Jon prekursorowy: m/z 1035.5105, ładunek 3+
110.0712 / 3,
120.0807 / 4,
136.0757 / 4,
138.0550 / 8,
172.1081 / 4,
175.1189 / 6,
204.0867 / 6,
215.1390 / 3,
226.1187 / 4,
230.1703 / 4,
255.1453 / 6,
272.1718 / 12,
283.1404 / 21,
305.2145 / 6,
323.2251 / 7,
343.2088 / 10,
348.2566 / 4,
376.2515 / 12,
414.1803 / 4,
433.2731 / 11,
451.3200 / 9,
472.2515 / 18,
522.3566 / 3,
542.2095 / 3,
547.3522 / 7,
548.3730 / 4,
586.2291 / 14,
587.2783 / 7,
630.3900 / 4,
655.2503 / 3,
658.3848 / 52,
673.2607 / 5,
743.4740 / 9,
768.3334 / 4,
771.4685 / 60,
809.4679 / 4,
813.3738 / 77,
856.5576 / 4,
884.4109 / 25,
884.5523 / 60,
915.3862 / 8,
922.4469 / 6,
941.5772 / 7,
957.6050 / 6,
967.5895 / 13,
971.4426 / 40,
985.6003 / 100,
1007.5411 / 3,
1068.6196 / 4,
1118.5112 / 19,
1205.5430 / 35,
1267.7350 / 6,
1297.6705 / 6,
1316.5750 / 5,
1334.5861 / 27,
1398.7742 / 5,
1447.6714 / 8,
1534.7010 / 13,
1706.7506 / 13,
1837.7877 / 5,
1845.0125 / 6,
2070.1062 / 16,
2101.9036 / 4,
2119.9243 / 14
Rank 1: [TMTpro]-AGPQLLTPGQMGDSLESFSAPEDEAPR
ID confidence: 0.99
Mods: a TMTpro tag on the N-terminus
Chemical formula: C127[13C]7H211N33[15N]2O47S
Cleavages seen: 21 of 26
From protein: Phosphatase and actin regulator 2 (Phactr2, P62025)
Protein positions: 344-370
Taxon: Rattus norvegicus
Residues the ladder does not order: P3-Q4, P8-Q10, G12-D13, P21-E22
Ions assigned: Imm-F at 120.0807 | y3^2+ at 172.1081 | y1 at 175.1189 | internal-LT at 215.1390 | internal-PQ at 226.1187 | y2-NH3 at 255.1453 | y2 at 272.1718 | internal-GPQ at 283.1404 | whole tag at 305.2145 | y3 at 343.2088 | a1 at 348.2566 | b1 at 376.2515 | internal-PGQM at 414.1803 | b2 at 433.2731 | y4 at 472.2515 | internal-PEDEA at 542.2095 | internal-PGQMGD at 586.2291 | y5 at 587.2783 | a4 at 630.3900 | b4 at 658.3848 | a5 at 743.4740 | b5 at 771.4685 | y7 at 813.3738 | a6 at 856.5576 | y8 at 884.4109 | b6 at 884.5523 | a7 at 957.6050 | b7-H2O at 967.5895 | y9 at 971.4426 | b7 at 985.6003 | y10 at 1118.5112 | y11 at 1205.5430 | b10 at 1267.7350 | y12-H2O at 1316.5750 | y12 at 1334.5861 | b11 at 1398.7742 | y13 at 1447.6714 | y14 at 1534.7010 | y16 at 1706.7506 | y17 at 1837.7877 | y20-H2O at 2101.9036 | y20 at 2119.9243

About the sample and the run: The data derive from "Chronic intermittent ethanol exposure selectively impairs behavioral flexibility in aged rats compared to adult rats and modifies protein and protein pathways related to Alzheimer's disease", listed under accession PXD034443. The sample originates from Rattus norvegicus. The sample: material: hippocampus; time: aged (70 weeks old at start); tmt mix: ethanol gavage and water gavage rats; fraction: 18. Enzyme used for proteolysis: trypsin. Data acquired on Q Exactive HF.